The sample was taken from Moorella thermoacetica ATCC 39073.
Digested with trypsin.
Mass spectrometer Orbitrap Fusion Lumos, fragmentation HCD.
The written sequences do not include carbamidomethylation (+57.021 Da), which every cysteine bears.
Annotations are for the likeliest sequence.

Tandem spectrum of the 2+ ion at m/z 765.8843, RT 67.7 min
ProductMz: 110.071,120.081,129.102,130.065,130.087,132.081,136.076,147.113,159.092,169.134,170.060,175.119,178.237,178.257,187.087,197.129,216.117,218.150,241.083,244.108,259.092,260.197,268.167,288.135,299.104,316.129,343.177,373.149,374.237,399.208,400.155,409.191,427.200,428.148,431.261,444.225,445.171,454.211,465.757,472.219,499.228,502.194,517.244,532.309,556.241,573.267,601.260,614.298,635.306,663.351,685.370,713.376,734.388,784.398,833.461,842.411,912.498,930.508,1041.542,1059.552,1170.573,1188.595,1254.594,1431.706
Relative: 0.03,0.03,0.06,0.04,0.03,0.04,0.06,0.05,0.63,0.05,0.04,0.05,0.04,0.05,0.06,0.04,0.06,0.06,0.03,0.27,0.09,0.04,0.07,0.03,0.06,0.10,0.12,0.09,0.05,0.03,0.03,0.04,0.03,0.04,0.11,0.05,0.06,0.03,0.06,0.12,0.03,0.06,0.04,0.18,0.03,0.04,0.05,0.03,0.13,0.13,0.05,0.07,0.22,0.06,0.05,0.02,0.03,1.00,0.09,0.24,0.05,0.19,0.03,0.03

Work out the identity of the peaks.
y1 +K = 147.11; y2 +A = 218.15; y4 +GV = 374.24; y5 +G = 431.26; y6 +T = 532.31; y7 +M = 663.35; y8 +A = 734.39; y9 +V = 833.46; y10 +P = 930.51; y10²⁺ = 465.76; y11 +E = 1059.55; y12 +E = 1188.60; y14 +GW = 1431.71; b3 +VGW = 343.18; b4 +E = 472.22; b5 +E = 601.26; y1-NH3 = 130.09; y10-H2O = 912.50; y11-H2O = 1041.54; b4-H2O = 454.21; a2 = 129.10; a4 = 444.23; a5 = 573.27; internal PV-CO = 169.13; internal PV = 197.13; internal EE-H2O = 241.08; internal GW = 244.11; internal EE = 259.09; internal PVA = 268.17; internal WE-CO = 288.14; internal WE = 316.13; internal GWE = 373.15; internal PVAM = 399.21; internal WEE = 445.17; internal GWEE = 502.19; imm. W = 159.09

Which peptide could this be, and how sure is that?
VGWEEPVAMTGGVAK (prob. 99%)

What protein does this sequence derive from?
CoA enzyme activase (Moth_1005, Q2RJR9), residues 205 to 219; number of other genes with the same peptide: 2.

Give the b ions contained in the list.
b3, b4 and b5.

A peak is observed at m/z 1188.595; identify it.
m/z 1188.595 is identified as y12, representing the last 12 residues (EEPVAMTGGVAK), charge 1+.